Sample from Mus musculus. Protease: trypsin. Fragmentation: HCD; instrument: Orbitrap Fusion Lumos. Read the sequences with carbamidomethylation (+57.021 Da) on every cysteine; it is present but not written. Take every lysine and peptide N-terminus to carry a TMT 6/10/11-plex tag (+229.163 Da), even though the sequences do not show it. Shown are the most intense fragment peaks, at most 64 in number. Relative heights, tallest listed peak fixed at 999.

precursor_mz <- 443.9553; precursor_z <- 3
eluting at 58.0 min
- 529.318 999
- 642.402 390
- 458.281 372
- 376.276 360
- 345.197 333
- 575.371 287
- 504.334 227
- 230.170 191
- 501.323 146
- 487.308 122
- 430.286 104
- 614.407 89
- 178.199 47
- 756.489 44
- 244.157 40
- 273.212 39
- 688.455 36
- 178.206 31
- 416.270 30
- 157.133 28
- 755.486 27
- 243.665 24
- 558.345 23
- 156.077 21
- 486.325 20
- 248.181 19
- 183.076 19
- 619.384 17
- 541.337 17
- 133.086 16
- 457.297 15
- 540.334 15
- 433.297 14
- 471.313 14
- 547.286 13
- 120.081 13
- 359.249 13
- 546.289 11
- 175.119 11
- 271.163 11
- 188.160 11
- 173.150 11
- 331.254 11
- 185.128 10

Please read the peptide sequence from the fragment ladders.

The neutral mass of the precursor (m/z 443.9553, 3+) is 1328.844 Da.

y series, read from the C-terminus, beginning at water plus a proton (19.018):
y1 376.276: +357.258 = K(+229.16)
y2 504.334: +128.058 = Q
y3 575.371: +71.037 = A
y4 688.455: +113.084 = L/I
Beyond the last y ion, up to the whole peptide (MH+): 641.40 = a gap of unknown composition

b series, N-terminal residue first, counted from a proton (1.007):
b1 345.197: +344.190 = D with the terminal +229.16
b2 458.281: +113.084 = L/I
b3 529.318: +71.037 = A
b4 642.402: +113.084 = L/I
b5 755.486: +113.084 = L/I
From the last b ion up to MH+ less water: 556.35 = a gap of unknown composition

Assigned peptide DLAIIAQK, theoretical mass 1328.843 Da. Note that the steps do not separate L from I.

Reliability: 99%
Peak identities: {"internal LA-CO": 157.13, "internal LA": 185.13, "intact tag": 230.17, "y2-NH3^2": 244.16, "b1": 345.20, "y1-NH3": 359.25, "y1": 376.28, "a2": 430.29, "b2": 458.28, "y2-H2O": 486.33, "y2-NH3": 487.31, "a3": 501.32, "y2": 504.33, "b3": 529.32, "y3-NH3": 558.35, "y3": 575.37, "a4": 614.41, "b4": 642.40, "y4": 688.46, "b5": 755.49}